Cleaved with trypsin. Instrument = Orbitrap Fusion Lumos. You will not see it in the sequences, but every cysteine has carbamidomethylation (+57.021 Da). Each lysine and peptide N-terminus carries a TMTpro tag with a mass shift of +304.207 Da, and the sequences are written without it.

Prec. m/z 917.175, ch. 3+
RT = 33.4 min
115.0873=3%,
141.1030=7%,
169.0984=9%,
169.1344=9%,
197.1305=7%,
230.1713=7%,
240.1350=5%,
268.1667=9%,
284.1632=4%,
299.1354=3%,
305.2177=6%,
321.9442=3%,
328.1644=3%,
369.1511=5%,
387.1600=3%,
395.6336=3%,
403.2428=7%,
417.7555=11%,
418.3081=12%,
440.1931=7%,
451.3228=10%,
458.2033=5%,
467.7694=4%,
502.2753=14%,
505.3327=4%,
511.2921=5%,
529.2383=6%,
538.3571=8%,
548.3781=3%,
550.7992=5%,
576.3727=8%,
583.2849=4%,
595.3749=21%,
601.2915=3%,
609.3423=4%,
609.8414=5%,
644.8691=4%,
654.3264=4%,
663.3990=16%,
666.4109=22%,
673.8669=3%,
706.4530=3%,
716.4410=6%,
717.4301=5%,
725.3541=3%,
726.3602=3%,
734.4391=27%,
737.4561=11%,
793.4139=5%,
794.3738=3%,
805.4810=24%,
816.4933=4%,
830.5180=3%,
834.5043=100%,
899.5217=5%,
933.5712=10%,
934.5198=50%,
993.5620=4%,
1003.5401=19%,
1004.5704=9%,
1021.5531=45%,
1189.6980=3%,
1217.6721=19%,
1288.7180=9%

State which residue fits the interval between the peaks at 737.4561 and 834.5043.
Spacing 97.0482 -> proline (P), residue mass 97.0528.

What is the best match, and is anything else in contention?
{"LSASAAESPVAGGSGGAAAVPAAGSK": "99%"}

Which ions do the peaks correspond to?
451.3228 (y1), 538.3571 (y2), 595.3749 (y3), 666.4109 (y4), 737.4561 (y5), 834.5043 (y6), 417.7555 (y6++), 933.5712 (y7), 505.3327 (b2), 576.3727 (b3), 663.3990 (b4), 734.4391 (b5), 805.4810 (b6), 934.5198 (b7), 1021.5531 (b8), 1217.6721 (b10), 1288.7180 (b11), 816.4933 (y6-H2O), 1003.5401 (b8-H2O), 548.3781 (a3), 993.5620 (a8), 141.1030 (int. PA-CO), 169.0984 (int. PA), 169.1344 (int. PV-CO), 197.1305 (int. PV), 240.1350 (int. PAA), 268.1667 (int. PVA), 284.1632 (int. SPV), 305.2177 (whole tag)

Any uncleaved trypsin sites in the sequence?
Missed sites: 0.

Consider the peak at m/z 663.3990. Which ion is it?
The m/z 663.3990 peak is b4, meaning the first 4 residues (LSAS), charge 1+.

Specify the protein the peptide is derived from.
Inner nuclear membrane protein Man1 (Lemd3, Q9WU40), residues 105 to 130.

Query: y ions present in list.
y1, y2, y3, y4, y5, y6 and y7.